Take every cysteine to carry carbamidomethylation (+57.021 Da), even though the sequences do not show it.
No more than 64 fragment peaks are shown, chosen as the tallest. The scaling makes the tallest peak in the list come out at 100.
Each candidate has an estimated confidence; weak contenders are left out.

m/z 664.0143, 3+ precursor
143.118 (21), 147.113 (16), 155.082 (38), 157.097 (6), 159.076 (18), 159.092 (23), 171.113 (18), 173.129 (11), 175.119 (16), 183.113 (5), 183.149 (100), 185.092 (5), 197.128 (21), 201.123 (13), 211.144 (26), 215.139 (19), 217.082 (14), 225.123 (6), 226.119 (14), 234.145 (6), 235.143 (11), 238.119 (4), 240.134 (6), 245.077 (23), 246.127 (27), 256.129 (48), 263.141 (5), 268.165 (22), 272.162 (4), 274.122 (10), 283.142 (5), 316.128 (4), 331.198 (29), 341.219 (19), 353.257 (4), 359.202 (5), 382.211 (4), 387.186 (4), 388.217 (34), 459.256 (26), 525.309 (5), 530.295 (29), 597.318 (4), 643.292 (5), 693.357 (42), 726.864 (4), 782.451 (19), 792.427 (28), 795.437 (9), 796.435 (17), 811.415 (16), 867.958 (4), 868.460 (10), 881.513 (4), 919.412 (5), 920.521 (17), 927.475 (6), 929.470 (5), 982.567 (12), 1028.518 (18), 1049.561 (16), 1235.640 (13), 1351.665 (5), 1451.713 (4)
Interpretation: TGPLGLTDWEKVYAAGPSK (prob. 99%)
Formula: C91H140N22O28 | Intensity explained: 43% | Backbone bonds with an ion: 15 of 18 | Precursor neutral mass: 1989.021 Da | Residues the ladder does not order: T1-G2, G5-L6, T7-D8
Matched peaks:
- 256.129: b3
- 693.357: y7
- 388.217: y4
- 530.295: y6
- 331.198: y3
- 792.427: y8
- 459.256: y5
- 159.092: Imm-W
- 268.165: int. GPL
- 159.076: b2
- 920.521: y9
- 1049.561: y10
- 147.113: y1
- 811.415: y15^2
- 226.119: int. AGP
- 1235.640: y11
- 157.097: y3-18^2
- 234.145: y2
- 272.162: int. GLT
- 867.958: y16^2
- 238.119: b3-18
- 1451.713: y13
- 387.186: int. GLTD

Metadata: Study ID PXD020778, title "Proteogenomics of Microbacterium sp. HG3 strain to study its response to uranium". The sample was sourced from Microbacterium sp. Sample details: strain: HG3. Protein cleavage by trypsin. The data come from Q Exactive HF.